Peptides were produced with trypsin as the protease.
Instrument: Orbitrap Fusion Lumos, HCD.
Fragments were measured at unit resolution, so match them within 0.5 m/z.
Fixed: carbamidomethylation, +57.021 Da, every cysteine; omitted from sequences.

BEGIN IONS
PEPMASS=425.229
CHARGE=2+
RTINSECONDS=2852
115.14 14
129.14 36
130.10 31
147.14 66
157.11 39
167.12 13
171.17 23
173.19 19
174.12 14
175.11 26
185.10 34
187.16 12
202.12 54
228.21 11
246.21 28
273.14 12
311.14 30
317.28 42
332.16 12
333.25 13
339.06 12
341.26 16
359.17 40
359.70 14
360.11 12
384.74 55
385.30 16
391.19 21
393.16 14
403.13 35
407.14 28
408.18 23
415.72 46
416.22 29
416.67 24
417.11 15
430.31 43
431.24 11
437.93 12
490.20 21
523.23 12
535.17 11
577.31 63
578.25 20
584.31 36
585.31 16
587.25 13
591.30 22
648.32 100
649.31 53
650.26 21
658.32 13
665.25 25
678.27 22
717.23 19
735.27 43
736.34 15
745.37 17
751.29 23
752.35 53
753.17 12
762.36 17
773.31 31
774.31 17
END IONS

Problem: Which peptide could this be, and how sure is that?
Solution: SNAM[Oxidation]LAVK, very high, 99%

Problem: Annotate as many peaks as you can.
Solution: 648.32 [y6] | 147.14 [y1] | 577.31 [y5] | 202.12 [b2] | 649.31 [y6 13C] | 415.72 [prec-H2O(2+)] | 430.31 [y4] | 317.28 [y3] | 129.14 [y1-H2O] | 185.10 [b2-NH3] | 246.21 [y2] | 578.25 [y5 13C] | 745.37 [y7-NH3] | 762.36 [y7] | 587.25 [b6-NH3] | 273.14 [b3] | 228.21 [y2-H2O] | 431.24 [y4 13C]

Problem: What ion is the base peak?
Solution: The peak at m/z 648.32 is assigned to y6, which represents the last 6 residues (AMLAVK), charge 1+.

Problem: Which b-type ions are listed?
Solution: b2 and b3.